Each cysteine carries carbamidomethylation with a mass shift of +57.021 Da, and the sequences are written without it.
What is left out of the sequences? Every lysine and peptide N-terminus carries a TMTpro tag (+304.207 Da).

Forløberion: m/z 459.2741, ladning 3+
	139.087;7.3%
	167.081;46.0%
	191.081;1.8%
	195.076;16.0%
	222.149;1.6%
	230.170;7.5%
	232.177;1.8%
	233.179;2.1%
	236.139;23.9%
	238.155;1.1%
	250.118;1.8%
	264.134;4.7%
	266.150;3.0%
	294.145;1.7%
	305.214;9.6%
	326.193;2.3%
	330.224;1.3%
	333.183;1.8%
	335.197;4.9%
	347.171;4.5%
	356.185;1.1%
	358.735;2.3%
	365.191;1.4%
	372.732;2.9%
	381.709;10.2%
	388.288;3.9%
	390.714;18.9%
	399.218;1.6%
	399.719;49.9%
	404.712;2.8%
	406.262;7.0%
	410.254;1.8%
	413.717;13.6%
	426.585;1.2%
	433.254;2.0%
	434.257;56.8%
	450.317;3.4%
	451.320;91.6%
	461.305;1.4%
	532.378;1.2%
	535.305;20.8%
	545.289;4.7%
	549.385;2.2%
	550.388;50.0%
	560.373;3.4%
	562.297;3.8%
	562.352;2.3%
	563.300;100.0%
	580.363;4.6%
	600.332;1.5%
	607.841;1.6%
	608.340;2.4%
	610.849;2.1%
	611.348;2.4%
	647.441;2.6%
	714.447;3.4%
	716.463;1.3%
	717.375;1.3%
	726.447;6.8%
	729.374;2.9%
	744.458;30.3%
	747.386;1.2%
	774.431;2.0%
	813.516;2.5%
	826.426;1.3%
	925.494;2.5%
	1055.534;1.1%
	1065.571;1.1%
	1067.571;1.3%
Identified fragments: {"451.320": "y1 +K", "550.388": "y2 +V", "434.257": "b1 +E", "535.305": "b2 +T", "826.426": "b5 +GFS", "925.494": "b6 +V", "532.378": "y2-H2O", "406.262": "a1", "305.214": "cleaved tag"}
Candidate: ETGFSVK
Probability correct: 85%
Not ruled out: none of these, probability 15%
Modifications: only the fixed ones
Theoretical neutral mass: 1374.8004 Da
Precursor mass error: +0.0 ppm
Backbone bonds with an ion: 4 of 6
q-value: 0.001
Source protein: Tyrosine-protein phosphatase non-receptor type 2 (PTPN2, P17706)
Location: 138-144
Taxon: Homo sapiens
Measured neutral mass: 1374.800 Da
Residues whose order the peaks leave open: G3-S5

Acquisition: Species sampled: Homo sapiens. Experimental condition: run type: fraction series; extract: Fe-NTA phosphopeptide enrichment; fraction: 9. Proteolysis: trypsin. Fragment spectra were generated by HCD and measured on Orbitrap Ascend.